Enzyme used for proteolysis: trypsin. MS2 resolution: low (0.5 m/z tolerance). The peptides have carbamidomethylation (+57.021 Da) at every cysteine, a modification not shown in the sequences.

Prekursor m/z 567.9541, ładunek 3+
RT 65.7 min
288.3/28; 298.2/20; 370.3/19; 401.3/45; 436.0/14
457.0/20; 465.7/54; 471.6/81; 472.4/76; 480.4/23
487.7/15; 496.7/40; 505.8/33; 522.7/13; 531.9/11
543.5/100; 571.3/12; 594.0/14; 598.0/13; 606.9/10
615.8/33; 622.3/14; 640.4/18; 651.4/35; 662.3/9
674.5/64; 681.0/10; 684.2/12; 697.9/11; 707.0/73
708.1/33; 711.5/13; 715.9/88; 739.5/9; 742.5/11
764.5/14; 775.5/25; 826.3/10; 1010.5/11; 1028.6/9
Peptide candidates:
1. AAPEGE(me)AADTTMAALLR - possible, 40%
2. AAPE(me)GEAADTTMAALLR - possible, 40%
Fragment matches, taking the likeliest candidate: 288.3 (y2), 401.3 (y3), 472.4 (y4), 496.7 (y9^2), 505.8 (b11-18^2), 531.9 (y10^2), 543.5 (y5), 571.3 (b12-18^2), 606.9 (b13-18^2), 615.8 (b13^2), 622.3 (b7-18), 640.4 (b7), 651.4 (b14^2), 674.5 (y6), 711.5 (b8), 764.5 (b16^2), 775.5 (y7), 1010.5 (b11-18), 1028.6 (b11)